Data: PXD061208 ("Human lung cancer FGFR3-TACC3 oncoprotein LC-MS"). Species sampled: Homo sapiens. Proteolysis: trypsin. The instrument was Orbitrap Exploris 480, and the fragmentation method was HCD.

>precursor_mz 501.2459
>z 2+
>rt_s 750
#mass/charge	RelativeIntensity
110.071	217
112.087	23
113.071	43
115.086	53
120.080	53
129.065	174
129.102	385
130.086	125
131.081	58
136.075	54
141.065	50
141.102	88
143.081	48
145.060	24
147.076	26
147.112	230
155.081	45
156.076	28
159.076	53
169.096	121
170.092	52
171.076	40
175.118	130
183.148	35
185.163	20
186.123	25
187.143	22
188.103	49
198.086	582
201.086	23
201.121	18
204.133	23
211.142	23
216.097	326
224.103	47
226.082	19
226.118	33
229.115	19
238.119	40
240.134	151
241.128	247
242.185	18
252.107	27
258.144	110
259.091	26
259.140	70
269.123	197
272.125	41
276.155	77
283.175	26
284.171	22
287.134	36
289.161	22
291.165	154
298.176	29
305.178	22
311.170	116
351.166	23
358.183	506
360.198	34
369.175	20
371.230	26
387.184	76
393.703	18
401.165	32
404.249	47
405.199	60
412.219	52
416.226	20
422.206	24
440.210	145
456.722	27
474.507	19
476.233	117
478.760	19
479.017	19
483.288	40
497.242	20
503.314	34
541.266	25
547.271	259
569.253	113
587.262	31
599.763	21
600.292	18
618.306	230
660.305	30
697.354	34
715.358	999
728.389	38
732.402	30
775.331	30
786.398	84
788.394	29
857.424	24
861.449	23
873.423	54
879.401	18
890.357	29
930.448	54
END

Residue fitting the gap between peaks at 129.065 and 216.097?
The gap equals 87.032 and corresponds to serine (S), which has a residue mass of 87.032.

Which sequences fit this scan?
AGSAPAAAEEK
Certainty: firm, 99%

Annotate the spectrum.
115.086: internal AA-CO
129.065: b2
129.102: y1-H2O
130.086: y1-NH3
131.081: internal SA-CO
141.065: internal SA-H2O
141.102: internal AP-CO
143.081: internal AA
145.060: internal GS
147.112: y1
159.076: internal SA
169.096: internal AP
188.103: a3
198.086: b3-H2O
201.086: internal AE
216.097: b3
240.134: internal APA
258.144: y2-H2O
259.091: internal EE
259.140: a4
269.123: b4-H2O
272.125: internal AAE
276.155: y2
287.134: b4
311.170: internal APAA
358.183: y7 2+
387.184: y3-H2O
393.703: y8 2+
401.165: internal AAEE
405.199: y3
440.210: internal PAAAE
456.722: y10-H2O 2+
476.233: y4
547.271: y5
569.253: internal PAAAEE
600.292: y6-H2O
618.306: y6
697.354: y7-H2O
715.358: y7
786.398: y8
873.423: y9
930.448: y10

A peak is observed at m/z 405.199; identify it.
That peak, m/z 405.199, is y3: the last 3 residues (EEK), charge 1+.

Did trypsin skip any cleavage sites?
Zero.